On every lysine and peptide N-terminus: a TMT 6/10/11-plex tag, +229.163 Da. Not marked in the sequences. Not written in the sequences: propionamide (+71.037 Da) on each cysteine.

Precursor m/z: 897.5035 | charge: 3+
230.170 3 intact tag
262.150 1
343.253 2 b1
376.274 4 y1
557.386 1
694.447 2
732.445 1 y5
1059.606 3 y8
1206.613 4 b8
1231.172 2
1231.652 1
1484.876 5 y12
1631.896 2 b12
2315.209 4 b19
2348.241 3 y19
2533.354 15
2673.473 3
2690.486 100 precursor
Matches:
- INTQEYLDVLGRPMVLAGDK	0.90
Chemical formula: C114[13C]8H202N28[15N]2O35S; Backbone bonds with an ion: 5 of 19; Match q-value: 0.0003; Organism: Mus musculus

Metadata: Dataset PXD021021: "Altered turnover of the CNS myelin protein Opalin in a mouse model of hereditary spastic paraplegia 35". This one is from Mus musculus. Conditions of this sample: material: brain myelin; mixed conditions: wild type and FA2H knockout at 6, 13 and 17 months. The proteins underwent trypsin digestion. Source instrument: LTQ Orbitrap Velos. The peak lists were processed by MaxQuant, which moves fragments of known charge to their 1+ m/z.